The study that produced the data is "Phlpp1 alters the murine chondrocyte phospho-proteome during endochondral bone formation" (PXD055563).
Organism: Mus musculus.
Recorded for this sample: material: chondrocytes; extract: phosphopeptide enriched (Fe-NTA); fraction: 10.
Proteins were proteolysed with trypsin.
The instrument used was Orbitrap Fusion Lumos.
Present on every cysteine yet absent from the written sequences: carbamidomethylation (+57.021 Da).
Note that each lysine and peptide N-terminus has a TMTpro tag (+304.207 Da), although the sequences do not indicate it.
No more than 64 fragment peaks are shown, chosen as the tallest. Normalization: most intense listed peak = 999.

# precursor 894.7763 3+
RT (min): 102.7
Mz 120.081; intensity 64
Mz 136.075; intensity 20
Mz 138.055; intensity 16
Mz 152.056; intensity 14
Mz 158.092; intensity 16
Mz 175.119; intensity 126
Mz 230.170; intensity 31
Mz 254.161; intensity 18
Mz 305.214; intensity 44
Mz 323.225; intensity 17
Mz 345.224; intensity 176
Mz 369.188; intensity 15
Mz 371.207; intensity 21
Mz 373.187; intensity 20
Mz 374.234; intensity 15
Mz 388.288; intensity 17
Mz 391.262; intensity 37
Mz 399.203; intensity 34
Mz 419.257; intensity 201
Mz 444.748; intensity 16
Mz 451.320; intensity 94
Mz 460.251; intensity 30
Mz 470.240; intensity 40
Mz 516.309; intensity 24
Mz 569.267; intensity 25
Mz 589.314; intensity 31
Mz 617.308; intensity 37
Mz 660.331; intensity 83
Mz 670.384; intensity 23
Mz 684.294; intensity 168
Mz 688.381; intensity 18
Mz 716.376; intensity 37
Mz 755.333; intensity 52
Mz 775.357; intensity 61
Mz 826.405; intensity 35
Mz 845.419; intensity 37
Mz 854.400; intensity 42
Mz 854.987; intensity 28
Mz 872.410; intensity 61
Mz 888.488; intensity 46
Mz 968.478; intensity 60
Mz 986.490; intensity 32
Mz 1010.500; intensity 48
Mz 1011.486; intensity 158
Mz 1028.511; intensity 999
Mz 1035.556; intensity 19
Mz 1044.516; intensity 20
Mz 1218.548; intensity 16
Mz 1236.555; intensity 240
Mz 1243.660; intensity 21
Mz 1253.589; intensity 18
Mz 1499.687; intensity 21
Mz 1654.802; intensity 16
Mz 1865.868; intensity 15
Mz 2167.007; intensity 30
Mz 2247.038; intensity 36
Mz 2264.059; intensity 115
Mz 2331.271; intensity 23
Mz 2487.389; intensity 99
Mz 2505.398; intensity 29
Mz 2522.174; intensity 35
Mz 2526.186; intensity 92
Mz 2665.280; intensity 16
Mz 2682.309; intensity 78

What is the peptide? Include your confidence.
1) NPPGFAFVEFEDPRDAEDAVR	99%

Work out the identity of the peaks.
y1 (175.119), y3 (345.224), y4 (460.251), y6 (660.331), y7 (775.357), y9 (1028.511), y16 (1865.868), y19 (2167.007), y20 (2264.059), b1 (419.257), b2 (516.309), b4 (670.384), b6 (888.488), b7 (1035.556), b12 (1654.802), y1-NH3 (158.092), y9-H2O (1010.500), y9-NH3 (1011.486), y20-NH3 (2247.038), a1 (391.262), precursor (2682.309), PR internal (254.161), DPR internal (369.188), PGFA internal (373.187), PPGF internal (399.203), PPGFA internal (470.240), PRDAE internal (569.267), PPGFAF internal (617.308), PRDAED internal (684.294), F immonium (120.081), cleaved tag (305.214)

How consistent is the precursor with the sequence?
The calculated m/z is 894.7755, so the error is +0.9 ppm.

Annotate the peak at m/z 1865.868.
The annotation at m/z 1865.868 is y16, which stands for the last 16 residues (AFVEFEDPRDAEDAVR), charge 1+.